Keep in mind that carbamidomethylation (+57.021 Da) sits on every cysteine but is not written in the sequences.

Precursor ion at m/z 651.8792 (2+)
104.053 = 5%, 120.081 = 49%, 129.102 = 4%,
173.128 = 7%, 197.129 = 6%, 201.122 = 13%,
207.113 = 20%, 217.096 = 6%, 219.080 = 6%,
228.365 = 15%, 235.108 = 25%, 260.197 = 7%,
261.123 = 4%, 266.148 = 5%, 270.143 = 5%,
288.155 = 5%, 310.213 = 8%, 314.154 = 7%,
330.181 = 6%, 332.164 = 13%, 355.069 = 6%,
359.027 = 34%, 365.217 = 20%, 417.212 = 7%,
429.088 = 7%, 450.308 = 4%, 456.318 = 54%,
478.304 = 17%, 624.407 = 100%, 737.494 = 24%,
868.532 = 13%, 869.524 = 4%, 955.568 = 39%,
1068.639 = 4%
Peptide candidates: {"FSISMIPAPVLK": "secure, 99%"}
PTMs: none
Formula: C62H103N13O15S
Explained intensity: 87%
Backbone bonds with an ion: 7 of 11
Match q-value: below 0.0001
Taxon: Caulobacter vibrioides
Neutral mass: 1301.744 Da
Order not shown by the fragments: F1-S2, P7-A8, P9-V10, L11-K12
Explained peaks:
104.053 = 5% (immonium M), 120.081 = 49% (immonium F), 129.102 = 4% (y1-H2O),
173.128 = 7% (int SI-CO), 197.129 = 6% (int PV), 201.122 = 13% (int SI),
207.113 = 20% (a2), 217.096 = 6% (b2-H2O), 219.080 = 6% (int SM),
228.365 = 15% (n/a), 235.108 = 25% (b2), 260.197 = 7% (y2),
261.123 = 4% (n/a), 266.148 = 5% (int PAP), 270.143 = 5% (int SIS-H2O),
288.155 = 5% (int SIS), 310.213 = 8% (int PVL), 314.154 = 7% (int ISM-H2O),
330.181 = 6% (b3-H2O), 332.164 = 13% (int ISM), 355.069 = 6% (n/a),
359.027 = 34% (n/a), 365.217 = 20% (int PAPV), 417.212 = 7% (b4-H2O),
429.088 = 7% (n/a), 450.308 = 4% (n/a), 456.318 = 54% (y4),
478.304 = 17% (int PAPVL), 624.407 = 100% (y6), 737.494 = 24% (y7),
868.532 = 13% (y8), 869.524 = 4% (n/a), 955.568 = 39% (y9),
1068.639 = 4% (y10)

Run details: Origin (species): Caulobacter vibrioides. Sample details: strain: NA1000 derivative; material: cells; extract: anti-FLAG co-immunoprecipitation after formaldehyde crosslinking. Proteins were subjected to digestion with trypsin. Mass spectrometer: Q Exactive Plus. Fragmentation method: HCD.